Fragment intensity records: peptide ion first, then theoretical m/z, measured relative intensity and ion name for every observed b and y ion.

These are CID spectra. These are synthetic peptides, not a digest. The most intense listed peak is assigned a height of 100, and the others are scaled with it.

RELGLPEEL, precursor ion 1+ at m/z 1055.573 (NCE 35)
- 399.235=3 = b3
- 456.257=12 = b4
- 487.240=27 = y4
- 569.341=21 = b5
- 600.324=2 = y5
- 657.345=2 = y6
- 666.393=5 = b6
- 795.436=100 = b7
- 899.472=2 = y8
- 924.479=99 = b8

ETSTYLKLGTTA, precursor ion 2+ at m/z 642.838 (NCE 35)
- 191.103=3 = y2
- 231.098=3 = b2
- 292.150=2 = y3
- 295.679=1 = y6++
- 318.130=1 = b3
- 349.172=2 = y4
- 352.221=1 = y7++
- 412.213=2 = b7++
- 419.177=2 = b4
- 433.753=2 = y8++
- 462.256=14 = y5
- 468.755=2 = b8++
- 484.277=25 = y9++
- 497.266=3 = b9++
- 527.793=14 = y10++
- 547.790=2 = b10++
- 578.316=2 = y11++
- 582.241=10 = b5
- 590.351=75 = y6
- 598.314=7 = b11++
- 695.325=10 = b6
- 703.435=100 = y7
- 823.420=6 = b7
- 866.498=37 = y8
- 936.504=7 = b8
- 967.546=10 = y9
- 993.525=5 = b9
- 1054.578=21 = y10
- 1094.573=8 = b10

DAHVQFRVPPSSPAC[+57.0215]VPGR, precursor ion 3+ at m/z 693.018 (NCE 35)
- 276.132=1 = b5++
- 294.650=1 = y5++
- 324.130=20 = b3
- 329.193=7 = y3
- 330.168=1 = y6++
- 349.666=2 = b6++
- 378.695=12 = y7++
- 422.211=2 = y8++
- 423.199=14 = b4
- 428.262=20 = y4
- 465.727=3 = y9++
- 477.251=13 = b8++
- 514.253=7 = y10++
- 525.778=10 = b9++
- 551.257=11 = b5
- 562.779=83 = y11++
- 574.304=6 = b10++
- 588.292=10 = y5
- 612.314=10 = y12++
- 617.820=14 = b11++
- 659.329=14 = y6
- 661.336=41 = b12++
- 698.326=2 = b6
- 745.381=6 = b14++
- 756.382=26 = y7
- 763.898=33 = y14++
- 825.396=12 = b15++
- 827.928=100 = y15++
- 843.414=8 = y8
- 854.427=8 = b7
- 874.930=8 = b16++
- 877.462=80 = y16++
- 923.457=5 = b17++
- 930.446=8 = y9
- 945.991=8 = y17++
- 951.968=4 = b18++
- 953.495=30 = b8
- 1027.499=16 = y10
- 1124.552=16 = y11
- 1223.620=2 = y12
- 1234.633=1 = b11
- 1321.665=1 = b12

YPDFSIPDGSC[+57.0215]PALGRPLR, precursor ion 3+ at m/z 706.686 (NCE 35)
- 376.150=4 = b3
- 523.219=3 = b4
- 541.357=2 = y4
- 563.811=10 = y10++
- 592.322=34 = y11++
- 610.251=3 = b5
- 649.835=4 = y12++
- 698.362=100 = y13++
- 723.335=7 = b6
- 754.904=14 = y14++
- 798.420=28 = y15++
- 871.954=15 = y16++
- 929.467=26 = y17++
- 935.415=3 = b8
- 972.470=2 = b18++
- 977.994=4 = y18++

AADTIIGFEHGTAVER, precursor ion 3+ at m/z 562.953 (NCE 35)
- 258.108=3 = b3
- 359.156=5 = b4
- 385.201=1 = y7++
- 449.723=3 = y8++
- 472.240=25 = b5
- 474.267=2 = y4
- 523.257=9 = y9++
- 551.767=30 = y10++
- 556.772=13 = b11++
- 585.324=10 = b6
- 607.296=1 = b12++
- 608.309=100 = y11++
- 632.336=1 = y6
- 642.346=3 = b7
- 664.852=16 = y12++
- 715.375=13 = y13++
- 772.889=52 = y14++
- 808.407=2 = y15++

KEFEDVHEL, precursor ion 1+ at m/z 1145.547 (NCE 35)
- 398.203=5 = y3
- 497.272=3 = y4
- 534.256=3 = b4
- 612.299=4 = y5
- 649.283=11 = b5
- 741.341=3 = y6
- 748.351=33 = b6
- 885.410=56 = b7
- 888.410=14 = y7
- 1014.453=100 = b8
- 1017.452=9 = y8

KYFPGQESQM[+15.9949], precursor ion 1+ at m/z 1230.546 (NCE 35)
- 510.186=7 = y4
- 593.308=2 = b5
- 638.245=2 = y5
- 695.266=3 = y6
- 721.367=7 = b6
- 792.319=100 = y7
- 850.409=31 = b7
- 937.441=20 = b8
- 939.388=50 = y8
- 1065.500=72 = b9
- 1102.451=34 = y9

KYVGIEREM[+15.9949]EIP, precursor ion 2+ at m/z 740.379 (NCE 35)
- 561.340=2 = b5
- 594.800=2 = y10++
- 626.306=12 = b10++
- 676.332=3 = y11++
- 682.848=100 = b11++
- 690.382=2 = b6
- 919.419=2 = y7
- 975.526=1 = b8
- 1089.525=2 = y9
- 1188.593=2 = y10
- 1351.656=2 = y11

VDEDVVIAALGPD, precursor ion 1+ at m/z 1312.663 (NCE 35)
- 459.172=1 = b4
- 543.277=2 = y6
- 558.241=1 = b5
- 656.361=2 = y7
- 755.430=2 = y8
- 770.393=4 = b7
- 841.430=13 = b8
- 912.467=46 = b9
- 969.525=20 = y10
- 1025.551=69 = b10
- 1082.573=100 = b11
- 1179.626=3 = b12

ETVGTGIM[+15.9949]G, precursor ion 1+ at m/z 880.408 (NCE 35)
- 336.159=12 = y3
- 393.180=18 = y4
- 488.235=4 = b5
- 494.228=33 = y5
- 545.257=6 = b6
- 551.249=100 = y6
- 650.318=76 = y7
- 658.341=51 = b7
- 751.365=18 = y8
- 805.376=37 = b8

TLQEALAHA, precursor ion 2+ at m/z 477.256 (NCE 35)
- 206.121=3 = y4++
- 215.139=39 = b2
- 227.114=10 = y2
- 241.640=2 = y5++
- 298.151=21 = y3
- 343.198=11 = b3
- 370.190=100 = y7++
- 411.235=29 = y4
- 426.732=5 = y8++
- 432.732=90 = b8++
- 482.272=6 = y5
- 543.277=12 = b5
- 611.315=42 = y6
- 656.361=13 = b6
- 727.398=6 = b7
- 739.373=92 = y7

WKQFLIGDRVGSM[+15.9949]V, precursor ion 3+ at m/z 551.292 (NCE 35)
- 265.122=2 = y2
- 315.182=1 = b2
- 352.154=12 = y3
- 409.175=25 = y4
- 418.700=6 = y8++
- 437.253=5 = b7++
- 443.240=3 = b3
- 475.242=10 = y9++
- 494.766=14 = b8++
- 508.244=7 = y5
- 531.784=4 = y10++
- 572.817=16 = b9++
- 590.309=2 = b4
- 605.318=2 = y11++
- 622.351=12 = b10++
- 650.862=29 = b11++
- 664.345=2 = y6
- 669.348=3 = y12++
- 694.378=20 = b12++
- 703.393=20 = b5
- 733.395=3 = y13++
- 767.895=100 = b13++
- 779.372=5 = y7
- 816.477=4 = b6
- 836.393=22 = y8
- 949.477=4 = y9

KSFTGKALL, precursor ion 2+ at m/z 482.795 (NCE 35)
- 216.134=6 = b2
- 245.186=15 = y2
- 251.173=2 = y5++
- 316.223=3 = y3
- 360.706=3 = b7++
- 363.203=6 = b3
- 375.231=1 = y7++
- 417.248=100 = b8++
- 418.747=5 = y8++
- 444.318=2 = y4
- 464.250=20 = b4
- 501.340=14 = y5
- 521.272=7 = b5
- 602.387=15 = y6
- 649.367=31 = b6
- 720.404=13 = b7
- 749.456=30 = y7
- 833.488=8 = b8
- 836.488=89 = y8